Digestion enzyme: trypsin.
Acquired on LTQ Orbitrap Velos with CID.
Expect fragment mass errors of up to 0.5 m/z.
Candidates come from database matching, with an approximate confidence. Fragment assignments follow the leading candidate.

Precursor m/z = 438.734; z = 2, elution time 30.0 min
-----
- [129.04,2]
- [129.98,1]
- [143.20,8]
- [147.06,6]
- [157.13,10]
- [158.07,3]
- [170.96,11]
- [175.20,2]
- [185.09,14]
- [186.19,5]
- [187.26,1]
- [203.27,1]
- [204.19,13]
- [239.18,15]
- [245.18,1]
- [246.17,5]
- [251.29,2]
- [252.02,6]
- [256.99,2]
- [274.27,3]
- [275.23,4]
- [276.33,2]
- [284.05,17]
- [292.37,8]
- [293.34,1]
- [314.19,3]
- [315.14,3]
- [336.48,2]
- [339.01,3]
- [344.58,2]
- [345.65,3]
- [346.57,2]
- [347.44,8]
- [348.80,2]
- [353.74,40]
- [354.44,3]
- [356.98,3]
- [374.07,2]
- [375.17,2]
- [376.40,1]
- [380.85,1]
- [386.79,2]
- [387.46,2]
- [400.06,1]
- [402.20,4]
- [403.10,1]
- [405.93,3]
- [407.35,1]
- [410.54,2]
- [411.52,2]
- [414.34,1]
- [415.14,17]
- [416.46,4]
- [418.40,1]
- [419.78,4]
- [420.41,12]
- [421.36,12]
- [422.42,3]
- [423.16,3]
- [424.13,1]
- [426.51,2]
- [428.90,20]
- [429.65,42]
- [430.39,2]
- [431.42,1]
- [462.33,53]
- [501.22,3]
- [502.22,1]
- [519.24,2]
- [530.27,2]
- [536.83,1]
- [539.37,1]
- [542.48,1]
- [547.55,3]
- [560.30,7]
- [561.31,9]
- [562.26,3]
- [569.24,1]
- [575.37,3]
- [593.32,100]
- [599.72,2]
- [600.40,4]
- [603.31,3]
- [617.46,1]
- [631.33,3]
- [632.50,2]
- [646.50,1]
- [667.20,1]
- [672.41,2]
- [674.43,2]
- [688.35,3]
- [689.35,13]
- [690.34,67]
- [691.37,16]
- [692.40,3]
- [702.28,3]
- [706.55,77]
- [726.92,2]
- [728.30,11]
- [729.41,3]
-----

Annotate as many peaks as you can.
175.20 y1 +R
246.17 y2 +A
347.44 y3 +T
462.33 y4 +D
593.32 y5 +M
706.55 y6 +L
353.74 y6++
170.96 b2 +GL
284.05 b3 +L
415.14 b4 +M
530.27 b5 +D
631.33 b6 +T
702.28 b7 +A
157.13 y1-H2O
575.37 y5-H2O
688.35 y6-H2O
689.35 y6-NH3
143.20 a2
429.65 precursor-H2O++

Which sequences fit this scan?
GLLMDTAR
Probability correct: 0.99